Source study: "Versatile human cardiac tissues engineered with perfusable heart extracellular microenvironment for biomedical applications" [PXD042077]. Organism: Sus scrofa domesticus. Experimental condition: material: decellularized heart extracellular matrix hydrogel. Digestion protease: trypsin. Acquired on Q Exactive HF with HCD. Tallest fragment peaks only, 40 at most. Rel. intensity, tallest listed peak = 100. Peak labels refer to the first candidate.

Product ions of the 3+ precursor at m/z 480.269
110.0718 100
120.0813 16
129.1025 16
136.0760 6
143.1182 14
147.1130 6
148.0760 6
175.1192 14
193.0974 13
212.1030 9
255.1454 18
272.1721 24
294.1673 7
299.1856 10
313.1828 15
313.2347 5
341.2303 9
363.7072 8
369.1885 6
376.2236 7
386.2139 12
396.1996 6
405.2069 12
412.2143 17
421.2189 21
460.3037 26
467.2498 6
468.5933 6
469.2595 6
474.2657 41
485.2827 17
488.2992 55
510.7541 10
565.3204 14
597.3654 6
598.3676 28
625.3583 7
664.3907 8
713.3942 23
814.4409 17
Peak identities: [(175.1192, "y1 +R"), (272.1721, "y2 +P"), (386.2139, "y3 +N"), (485.2827, "y4 +V"), (598.3676, "y5 +L"), (713.3942, "y6 +D"), (814.4409, "y7 +T"), (341.2303, "b3 +RAL"), (488.2992, "b4 +F"), (625.3583, "b5 +H"), (313.1828, "b5 2+"), (363.7072, "b6 2+ +T"), (421.2189, "b7 2+ +D"), (255.1454, "y2-NH3"), (369.1885, "y3-NH3"), (467.2498, "y8-H2O 2+"), (412.2143, "b7-H2O 2+"), (313.2347, "a3"), (460.3037, "a4"), (597.3654, "a5"), (474.2657, "precursor-H2O 3+"), (212.1030, "NP internal"), (469.2595, "ALFH internal"), (110.0718, "immonium H"), (120.0813, "immonium F")]
Best candidate: RALFHTDLVNPR
Confidence: very strong
Alternatives: none found
Monoisotopic mass: 1437.7841 Da | Cleavages seen: 9 of 11 | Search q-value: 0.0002 | Measured neutral mass: 1437.785 Da